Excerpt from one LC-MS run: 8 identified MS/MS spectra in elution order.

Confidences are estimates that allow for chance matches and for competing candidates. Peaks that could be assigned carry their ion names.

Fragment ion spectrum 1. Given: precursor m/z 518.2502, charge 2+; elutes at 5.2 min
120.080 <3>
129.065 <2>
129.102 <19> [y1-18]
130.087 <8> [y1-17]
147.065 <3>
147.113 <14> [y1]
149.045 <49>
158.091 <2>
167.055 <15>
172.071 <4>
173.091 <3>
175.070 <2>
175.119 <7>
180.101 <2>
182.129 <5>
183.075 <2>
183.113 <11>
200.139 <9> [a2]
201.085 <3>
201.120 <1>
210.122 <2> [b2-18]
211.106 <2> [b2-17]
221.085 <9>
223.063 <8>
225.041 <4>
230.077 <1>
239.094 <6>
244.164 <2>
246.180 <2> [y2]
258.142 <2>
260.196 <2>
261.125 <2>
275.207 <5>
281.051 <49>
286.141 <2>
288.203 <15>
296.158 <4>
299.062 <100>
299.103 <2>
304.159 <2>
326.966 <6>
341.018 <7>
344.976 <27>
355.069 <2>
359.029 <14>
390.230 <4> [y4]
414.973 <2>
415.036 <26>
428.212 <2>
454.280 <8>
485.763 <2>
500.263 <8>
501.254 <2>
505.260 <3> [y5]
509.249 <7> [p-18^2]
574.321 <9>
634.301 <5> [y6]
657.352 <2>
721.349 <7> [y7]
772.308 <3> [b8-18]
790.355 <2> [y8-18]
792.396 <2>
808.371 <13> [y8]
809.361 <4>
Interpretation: QVSSEDGSVK
Reliability: very likely
Mass error: -2.1 ppm
Stretches of unproven order: Q1-V2, G7-S8

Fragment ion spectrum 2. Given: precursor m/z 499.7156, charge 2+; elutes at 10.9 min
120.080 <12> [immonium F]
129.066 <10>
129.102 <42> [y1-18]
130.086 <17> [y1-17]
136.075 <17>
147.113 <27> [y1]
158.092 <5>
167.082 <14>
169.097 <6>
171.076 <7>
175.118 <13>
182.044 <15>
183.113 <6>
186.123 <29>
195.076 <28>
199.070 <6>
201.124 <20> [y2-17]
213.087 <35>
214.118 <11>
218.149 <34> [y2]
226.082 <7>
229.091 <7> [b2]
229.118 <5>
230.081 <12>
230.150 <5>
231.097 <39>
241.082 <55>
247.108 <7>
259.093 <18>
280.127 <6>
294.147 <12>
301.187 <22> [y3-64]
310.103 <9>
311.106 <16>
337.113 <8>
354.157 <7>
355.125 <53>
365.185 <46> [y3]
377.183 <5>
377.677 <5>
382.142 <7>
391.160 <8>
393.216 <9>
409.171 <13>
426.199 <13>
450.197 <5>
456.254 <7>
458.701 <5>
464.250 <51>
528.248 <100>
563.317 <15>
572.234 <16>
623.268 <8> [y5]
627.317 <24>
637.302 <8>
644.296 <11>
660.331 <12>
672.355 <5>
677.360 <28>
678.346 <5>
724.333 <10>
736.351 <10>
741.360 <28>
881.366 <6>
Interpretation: NNFEEM[Oxidation]AK
Reliability: near certain
Mass error: -0.8 ppm
Stretches of unproven order: none

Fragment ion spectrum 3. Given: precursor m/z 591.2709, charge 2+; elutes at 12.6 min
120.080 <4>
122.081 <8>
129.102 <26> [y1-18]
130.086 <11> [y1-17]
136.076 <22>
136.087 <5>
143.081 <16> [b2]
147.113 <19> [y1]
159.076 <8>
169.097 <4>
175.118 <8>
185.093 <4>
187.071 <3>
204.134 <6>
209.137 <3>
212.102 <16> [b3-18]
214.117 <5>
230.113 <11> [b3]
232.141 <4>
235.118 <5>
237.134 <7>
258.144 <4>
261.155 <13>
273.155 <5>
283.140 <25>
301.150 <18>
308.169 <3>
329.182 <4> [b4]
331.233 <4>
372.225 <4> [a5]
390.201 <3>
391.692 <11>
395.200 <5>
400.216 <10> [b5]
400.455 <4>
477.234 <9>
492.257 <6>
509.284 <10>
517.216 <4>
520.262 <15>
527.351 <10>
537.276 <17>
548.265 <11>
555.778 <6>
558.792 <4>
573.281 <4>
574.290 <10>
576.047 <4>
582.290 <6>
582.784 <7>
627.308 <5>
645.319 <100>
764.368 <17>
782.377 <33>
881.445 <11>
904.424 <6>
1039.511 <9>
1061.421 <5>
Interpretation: AASVAEEETM[Oxidation]K
Reliability: very likely
Mass error: -0.8 ppm
Stretches of unproven order: E6-M10

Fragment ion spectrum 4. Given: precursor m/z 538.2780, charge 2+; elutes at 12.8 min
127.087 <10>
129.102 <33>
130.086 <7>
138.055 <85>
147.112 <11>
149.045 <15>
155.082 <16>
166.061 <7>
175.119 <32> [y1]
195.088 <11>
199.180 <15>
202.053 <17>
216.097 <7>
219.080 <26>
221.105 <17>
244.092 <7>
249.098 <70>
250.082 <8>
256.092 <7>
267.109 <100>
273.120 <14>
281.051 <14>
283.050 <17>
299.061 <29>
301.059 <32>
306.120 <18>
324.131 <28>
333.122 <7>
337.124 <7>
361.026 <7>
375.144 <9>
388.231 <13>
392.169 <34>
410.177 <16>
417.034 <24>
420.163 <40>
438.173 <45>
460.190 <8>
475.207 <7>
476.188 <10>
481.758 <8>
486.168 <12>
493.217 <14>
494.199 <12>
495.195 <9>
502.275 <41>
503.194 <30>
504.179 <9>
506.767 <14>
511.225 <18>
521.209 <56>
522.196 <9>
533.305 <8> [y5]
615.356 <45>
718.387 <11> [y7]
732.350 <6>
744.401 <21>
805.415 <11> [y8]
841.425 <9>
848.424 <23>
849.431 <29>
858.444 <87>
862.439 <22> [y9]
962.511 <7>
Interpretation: GGVGSGQSTGLR
Reliability: very likely
Mass error: -0.3 ppm
Stretches of unproven order: G1-V3, G6-Q7, S8-L11

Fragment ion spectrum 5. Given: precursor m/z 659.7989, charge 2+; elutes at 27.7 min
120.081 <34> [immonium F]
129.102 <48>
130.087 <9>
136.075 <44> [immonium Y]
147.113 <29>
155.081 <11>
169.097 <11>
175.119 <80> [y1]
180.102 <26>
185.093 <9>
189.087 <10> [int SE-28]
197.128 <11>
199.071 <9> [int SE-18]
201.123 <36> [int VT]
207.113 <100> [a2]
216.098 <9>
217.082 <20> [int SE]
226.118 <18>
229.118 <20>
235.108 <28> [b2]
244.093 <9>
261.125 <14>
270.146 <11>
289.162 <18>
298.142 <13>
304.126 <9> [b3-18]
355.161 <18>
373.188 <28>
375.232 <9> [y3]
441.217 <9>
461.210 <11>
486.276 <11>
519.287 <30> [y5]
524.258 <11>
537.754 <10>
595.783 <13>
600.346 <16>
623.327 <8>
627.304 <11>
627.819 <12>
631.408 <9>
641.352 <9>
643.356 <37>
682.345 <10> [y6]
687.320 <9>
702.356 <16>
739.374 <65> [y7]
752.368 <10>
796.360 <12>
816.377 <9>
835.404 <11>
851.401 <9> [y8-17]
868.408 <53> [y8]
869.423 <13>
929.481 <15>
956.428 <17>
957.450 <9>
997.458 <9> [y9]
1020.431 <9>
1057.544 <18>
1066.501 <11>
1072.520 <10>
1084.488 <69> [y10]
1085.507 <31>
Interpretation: SFSEEGYGSVTR
Reliability: near certain
Mass error: -0.4 ppm
Stretches of unproven order: S1-F2, G8-S9, V10-T11

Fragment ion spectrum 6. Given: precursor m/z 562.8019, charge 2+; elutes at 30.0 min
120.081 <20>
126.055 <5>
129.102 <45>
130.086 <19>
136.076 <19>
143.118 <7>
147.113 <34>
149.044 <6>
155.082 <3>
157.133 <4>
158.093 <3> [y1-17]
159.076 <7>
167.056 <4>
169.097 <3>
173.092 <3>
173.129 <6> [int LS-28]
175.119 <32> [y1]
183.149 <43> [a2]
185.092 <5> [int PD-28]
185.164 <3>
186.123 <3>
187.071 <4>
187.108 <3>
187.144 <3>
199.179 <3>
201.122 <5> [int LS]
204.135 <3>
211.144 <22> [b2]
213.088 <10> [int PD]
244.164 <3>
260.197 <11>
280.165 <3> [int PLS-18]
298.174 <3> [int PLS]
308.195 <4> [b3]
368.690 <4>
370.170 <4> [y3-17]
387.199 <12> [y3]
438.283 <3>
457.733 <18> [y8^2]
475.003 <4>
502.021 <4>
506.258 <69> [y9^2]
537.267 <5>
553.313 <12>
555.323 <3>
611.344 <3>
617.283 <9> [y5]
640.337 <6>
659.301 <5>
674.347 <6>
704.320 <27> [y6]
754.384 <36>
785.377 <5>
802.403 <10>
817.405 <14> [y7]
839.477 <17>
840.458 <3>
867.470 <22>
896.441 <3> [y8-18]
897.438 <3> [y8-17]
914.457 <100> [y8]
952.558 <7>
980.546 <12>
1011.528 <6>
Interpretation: LPPLSTEPDR
Reliability: near certain
Mass error: +1.7 ppm
Stretches of unproven order: T6-E7, P8-D9

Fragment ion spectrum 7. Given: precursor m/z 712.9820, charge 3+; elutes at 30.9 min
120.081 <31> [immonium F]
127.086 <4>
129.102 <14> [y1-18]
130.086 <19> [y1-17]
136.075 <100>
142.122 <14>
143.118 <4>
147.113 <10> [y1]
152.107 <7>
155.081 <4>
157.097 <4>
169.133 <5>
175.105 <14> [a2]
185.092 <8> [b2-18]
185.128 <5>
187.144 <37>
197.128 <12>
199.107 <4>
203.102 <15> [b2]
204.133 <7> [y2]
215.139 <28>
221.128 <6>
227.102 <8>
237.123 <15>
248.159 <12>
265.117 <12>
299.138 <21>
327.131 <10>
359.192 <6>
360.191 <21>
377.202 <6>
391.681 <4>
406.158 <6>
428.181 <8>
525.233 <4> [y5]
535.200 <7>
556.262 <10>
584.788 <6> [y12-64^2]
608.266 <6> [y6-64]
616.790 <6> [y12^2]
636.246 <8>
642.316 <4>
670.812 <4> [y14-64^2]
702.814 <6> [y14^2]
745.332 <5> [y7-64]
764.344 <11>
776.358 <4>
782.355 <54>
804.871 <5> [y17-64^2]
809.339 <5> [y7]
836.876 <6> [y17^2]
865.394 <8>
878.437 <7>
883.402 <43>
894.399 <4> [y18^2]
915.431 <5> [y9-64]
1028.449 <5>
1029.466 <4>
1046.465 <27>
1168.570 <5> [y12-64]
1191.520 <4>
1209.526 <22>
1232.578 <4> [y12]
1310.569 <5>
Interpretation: TTFDGPNGDGPVGLHM[Oxidation]SSM[Oxidation]GK
Reliability: very likely
Mass error: -0.5 ppm
Stretches of unproven order: G5-N7, G8-D9, G10-L14, H15-M16, S17-M19

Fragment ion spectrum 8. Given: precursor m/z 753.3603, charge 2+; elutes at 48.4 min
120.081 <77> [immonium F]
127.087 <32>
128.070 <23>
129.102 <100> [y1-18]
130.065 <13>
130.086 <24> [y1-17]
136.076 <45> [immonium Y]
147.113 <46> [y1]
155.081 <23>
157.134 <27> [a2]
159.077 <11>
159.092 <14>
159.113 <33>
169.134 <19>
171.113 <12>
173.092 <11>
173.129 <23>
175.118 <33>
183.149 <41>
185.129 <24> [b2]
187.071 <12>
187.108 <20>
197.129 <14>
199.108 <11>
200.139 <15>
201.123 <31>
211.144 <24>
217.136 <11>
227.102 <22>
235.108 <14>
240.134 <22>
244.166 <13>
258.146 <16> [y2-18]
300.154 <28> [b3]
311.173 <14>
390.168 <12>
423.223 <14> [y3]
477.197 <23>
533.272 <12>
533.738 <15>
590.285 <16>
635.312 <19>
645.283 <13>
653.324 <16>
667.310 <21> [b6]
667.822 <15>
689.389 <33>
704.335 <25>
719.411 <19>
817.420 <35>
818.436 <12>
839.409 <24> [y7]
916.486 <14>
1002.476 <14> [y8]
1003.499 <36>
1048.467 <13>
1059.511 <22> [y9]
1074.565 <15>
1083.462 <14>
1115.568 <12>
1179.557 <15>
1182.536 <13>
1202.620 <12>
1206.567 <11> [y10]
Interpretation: LADFGYSTDIFEK
Reliability: near certain
Mass error: -1.7 ppm
Stretches of unproven order: L1-A2, S7-I10, F11-E12

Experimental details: The origin of the sample is Arabidopsis thaliana. The proteins underwent trypsin digestion. Instrument and fragmentation method: Orbitrap Exploris 480, HCD.